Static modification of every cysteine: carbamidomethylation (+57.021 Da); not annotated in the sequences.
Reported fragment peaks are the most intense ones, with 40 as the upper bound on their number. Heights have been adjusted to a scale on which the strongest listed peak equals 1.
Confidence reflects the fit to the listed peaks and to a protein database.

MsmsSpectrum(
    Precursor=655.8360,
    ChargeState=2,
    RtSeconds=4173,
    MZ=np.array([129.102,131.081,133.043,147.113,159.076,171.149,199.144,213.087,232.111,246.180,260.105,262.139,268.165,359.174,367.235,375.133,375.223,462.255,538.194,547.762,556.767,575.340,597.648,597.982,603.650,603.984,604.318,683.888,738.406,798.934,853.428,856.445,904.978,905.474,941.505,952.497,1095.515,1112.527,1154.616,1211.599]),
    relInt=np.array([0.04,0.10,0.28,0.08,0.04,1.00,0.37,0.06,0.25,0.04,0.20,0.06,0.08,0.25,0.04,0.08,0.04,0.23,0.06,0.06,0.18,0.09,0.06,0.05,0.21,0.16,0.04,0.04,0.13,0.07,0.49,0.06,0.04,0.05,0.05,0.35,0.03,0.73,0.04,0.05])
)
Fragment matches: y1 +K at 147.11; y2 +D at 262.14; y3 +L at 375.22; y4 +S at 462.26; y5 +I at 575.34; y6 +Y at 738.41; y7 +D at 853.43; y8 +V at 952.50; y9 +C at 1112.53; y9^2 at 556.77; y10 +V at 1211.60; b2 +VV at 199.14; b3 +C at 359.17; y1-18 at 129.10; y9-18^2 at 547.76; a2 at 171.15; int VC-28 at 232.11; int VC at 260.11; int CVD at 375.13; int CVDY at 538.19; immonium C(cam) at 133.04
Proposed peptide: VVCVDYISLDK 0.99
Theoretical neutral mass: 1309.6588 Da
Matched intensity: 80%
Protein match: AT-rich interactive domain-containing protein 4B (ARID4B, Q4LE39)
Order taken from the database: none

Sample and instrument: Species: Homo sapiens. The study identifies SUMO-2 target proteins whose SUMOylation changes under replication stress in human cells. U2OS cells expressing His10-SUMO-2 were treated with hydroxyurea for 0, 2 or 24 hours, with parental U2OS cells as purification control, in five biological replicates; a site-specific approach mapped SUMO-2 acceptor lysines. Conditions of this sample: strain: U2OS; treatment: untreated; time: 0 h; extract: His10-SUMO-2 conjugate purification (denaturing). The digest was prepared with trypsin. For these spectra the fragmentation method was HCD.